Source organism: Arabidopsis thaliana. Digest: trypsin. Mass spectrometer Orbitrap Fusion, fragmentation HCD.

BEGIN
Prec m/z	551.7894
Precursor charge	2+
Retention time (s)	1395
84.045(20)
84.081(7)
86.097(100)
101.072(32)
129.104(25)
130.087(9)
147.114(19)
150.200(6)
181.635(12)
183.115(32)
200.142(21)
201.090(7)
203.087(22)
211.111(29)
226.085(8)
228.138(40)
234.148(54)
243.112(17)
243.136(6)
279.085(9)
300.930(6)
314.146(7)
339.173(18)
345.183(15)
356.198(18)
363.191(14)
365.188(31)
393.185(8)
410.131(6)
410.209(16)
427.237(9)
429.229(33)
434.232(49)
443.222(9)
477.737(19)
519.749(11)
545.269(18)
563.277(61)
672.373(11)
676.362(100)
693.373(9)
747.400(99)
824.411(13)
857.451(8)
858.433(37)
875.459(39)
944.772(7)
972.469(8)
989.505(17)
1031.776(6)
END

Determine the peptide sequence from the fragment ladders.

Given a precursor m/z of 551.7894 and a charge of 2+, the neutral mass equals 1101.564 Da.

For the y series, read from the C-terminus and start from water plus a proton (19.018):
y1 147.114: +128.096 = K
y2 234.148: +87.034 = S
y3 363.191: +129.043 = E
y4 434.232: +71.041 = A
y5 563.277: +129.045 = E
y6 676.362: +113.085 = L/I
y7 747.400: +71.038 = A
y8 875.459: +128.059 = Q
y9 989.505: +114.046 = N
From the final y ion to the whole peptide (MH+): 113.07 = L/I

Start at 1.007 (a proton) and follow the b series from the N-terminus:
b2 228.138: +227.131 = possibly A + R, or L/I + N, or Q + V (order not shown)
b3 356.198: +128.060 = Q
b4 427.237: +71.039 = A

For the matched peptide, LNQALEAESK, the calculated mass is 1101.567 Da. The masses do not tell L from I, so that choice is not read from the ladders.

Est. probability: 0.99
Fragment assignments:
147.11 y1
234.15 y2
363.19 y3
434.23 y4
563.28 y5
676.36 y6
747.40 y7
875.46 y8
989.51 y9
228.14 b2
356.20 b3
427.24 b4
129.10 y1-H2O
130.09 y1-NH3
345.18 y3-H2O
545.27 y5-H2O
857.45 y8-H2O
858.43 y8-NH3
429.23 y8-H2O^2
972.47 y9-NH3
211.11 b2-NH3
339.17 b3-NH3
410.21 b4-NH3
200.14 a2
201.09 int EA
243.11 int NQ
243.14 int LE
443.22 int LEAE
84.05 immonium E-H2O
84.08 immonium K-NH3
86.10 immonium L/I
101.07 immonium Q